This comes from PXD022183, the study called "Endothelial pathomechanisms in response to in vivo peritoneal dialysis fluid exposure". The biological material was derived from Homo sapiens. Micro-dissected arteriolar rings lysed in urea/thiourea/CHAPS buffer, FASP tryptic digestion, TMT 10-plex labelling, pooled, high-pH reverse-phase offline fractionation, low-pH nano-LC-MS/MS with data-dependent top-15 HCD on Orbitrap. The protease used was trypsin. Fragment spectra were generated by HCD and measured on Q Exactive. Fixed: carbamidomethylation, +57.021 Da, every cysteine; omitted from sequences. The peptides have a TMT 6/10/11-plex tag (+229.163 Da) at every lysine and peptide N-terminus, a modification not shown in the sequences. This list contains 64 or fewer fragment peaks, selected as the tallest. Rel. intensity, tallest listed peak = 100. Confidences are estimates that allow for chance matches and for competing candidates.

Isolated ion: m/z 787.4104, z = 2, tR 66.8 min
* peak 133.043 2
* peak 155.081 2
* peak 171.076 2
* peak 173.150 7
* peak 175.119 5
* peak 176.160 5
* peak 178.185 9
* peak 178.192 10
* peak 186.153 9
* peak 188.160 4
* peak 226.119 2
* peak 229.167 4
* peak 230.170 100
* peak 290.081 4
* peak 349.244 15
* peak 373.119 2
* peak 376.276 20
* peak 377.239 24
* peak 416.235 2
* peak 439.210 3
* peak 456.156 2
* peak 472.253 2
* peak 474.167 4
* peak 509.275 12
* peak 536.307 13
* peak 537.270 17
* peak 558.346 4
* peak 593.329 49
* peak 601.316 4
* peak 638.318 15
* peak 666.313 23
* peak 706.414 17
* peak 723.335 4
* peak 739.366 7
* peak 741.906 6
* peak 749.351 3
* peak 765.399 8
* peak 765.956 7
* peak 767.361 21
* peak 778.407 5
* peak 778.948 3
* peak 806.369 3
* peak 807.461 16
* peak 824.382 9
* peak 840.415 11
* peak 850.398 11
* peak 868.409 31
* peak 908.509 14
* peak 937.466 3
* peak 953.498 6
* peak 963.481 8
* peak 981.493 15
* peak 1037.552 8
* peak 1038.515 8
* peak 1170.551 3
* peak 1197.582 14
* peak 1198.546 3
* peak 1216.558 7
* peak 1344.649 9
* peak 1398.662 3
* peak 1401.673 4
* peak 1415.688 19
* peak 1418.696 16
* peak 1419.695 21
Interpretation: FCETTIGCK
P(correct): 0.99
Close rivals: none found
PTMs: only the fixed ones; Elemental formula: C62[13C]8H114N14[15N]2O20S2; Monoisotopic mass: 1572.8046 Da; Precursor mass error: +1.1 ppm; Explained intensity: 71%; From protein: Glycerol-3-phosphate dehydrogenase [NAD(+)], cytoplasmic (GPD1, P21695); Protein positions: 161-169; Organism: Homo sapiens; Observed mass: 1572.806 Da
Peak annotations: 133.043 = imm C(cam), 230.170 = intact tag, 290.081 = internal CE, 349.244 = a1, 376.276 = y1, 377.239 = b1, 509.275 = a2, 536.307 = y2, 537.270 = b2, 593.329 = y3, 638.318 = a3, 666.313 = b3, 706.414 = y4, 739.366 = a4, 749.351 = b4-H2O, 767.361 = b4, 778.407 = p-H2O 2+, 807.461 = y5, 840.415 = a5, 850.398 = b5-H2O, 868.409 = b5, 908.509 = y6, 953.498 = a6, 963.481 = b6-H2O, 981.493 = b6, 1037.552 = y7, 1038.515 = b7, 1170.551 = a8, 1197.582 = y8, 1198.546 = b8